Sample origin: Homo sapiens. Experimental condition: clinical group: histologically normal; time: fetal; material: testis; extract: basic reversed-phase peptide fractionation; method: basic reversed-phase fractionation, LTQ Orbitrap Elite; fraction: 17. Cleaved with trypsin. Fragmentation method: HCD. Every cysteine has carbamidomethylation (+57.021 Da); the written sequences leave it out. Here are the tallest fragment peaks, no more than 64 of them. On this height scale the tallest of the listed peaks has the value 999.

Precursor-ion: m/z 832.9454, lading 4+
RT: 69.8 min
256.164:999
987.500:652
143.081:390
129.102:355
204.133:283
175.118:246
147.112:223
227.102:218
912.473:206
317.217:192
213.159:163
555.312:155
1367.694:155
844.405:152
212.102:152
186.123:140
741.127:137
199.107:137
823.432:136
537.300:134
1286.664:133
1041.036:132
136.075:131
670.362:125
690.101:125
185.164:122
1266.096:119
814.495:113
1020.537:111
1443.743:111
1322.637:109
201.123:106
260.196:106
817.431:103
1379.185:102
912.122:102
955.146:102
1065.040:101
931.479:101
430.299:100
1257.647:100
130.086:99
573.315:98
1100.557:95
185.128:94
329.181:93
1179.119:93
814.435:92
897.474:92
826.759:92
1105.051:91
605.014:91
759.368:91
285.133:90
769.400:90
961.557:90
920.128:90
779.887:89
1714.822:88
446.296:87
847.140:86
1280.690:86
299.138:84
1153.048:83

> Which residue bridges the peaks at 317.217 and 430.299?
The gap comes to 113.082. The residue that fits is leucine or isoleucine (L/I), residue mass 113.084.

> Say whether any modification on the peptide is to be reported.
Yes, it bears carbamylation on the N-terminus.

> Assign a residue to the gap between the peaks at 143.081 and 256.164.
Between the peaks lies a gap of 113.083, matching leucine or isoleucine (L/I), for which the residue mass is 113.084.

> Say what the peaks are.
147.11 is y1 +K, 204.13 is y2 +G, 317.22 is y3 +L, 430.30 is y4 +I, 1020.54 is y9, 1280.69 is y11 +FL, 1443.74 is y12 +Y, 779.89 is y13^2+ +D, 1065.04 is y18^2+, 1257.65 is y22^2+, 1367.69 is y24^2+ +YG, 912.12 is y24^3+, 955.15 is y25^3+ +E, 987.50 is y26^3+ +P, 143.08 is b1 +(carb)-V, 256.16 is b2 +L, 129.10 is y1-H2O, 130.09 is y1-NH3, 186.12 is y2-H2O, 185.16 is internal VL-CO, 199.11 is internal PE-CO, 213.16 is internal VL, 227.10 is internal PE, 136.08 is immonium Y

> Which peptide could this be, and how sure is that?
1. (carb)-VLLPEYGGTKVVLDDKDYFLFRDGDILGK	almost certain

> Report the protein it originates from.
10 kDa heat shock protein, mitochondrial (HSPE1, P61604), residues 71 to 99.

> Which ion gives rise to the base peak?
Peak m/z 256.164 -> b2: the first 2 residues (VL), charge 1+.

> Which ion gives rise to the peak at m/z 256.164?
The identity of the m/z 256.164 peak is b2: the first 2 residues (VL), charge 1+.

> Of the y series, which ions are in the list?
y1, y2, y3, y4, y9, y11, y12, y13, y18, y22, y24, y25 and y26.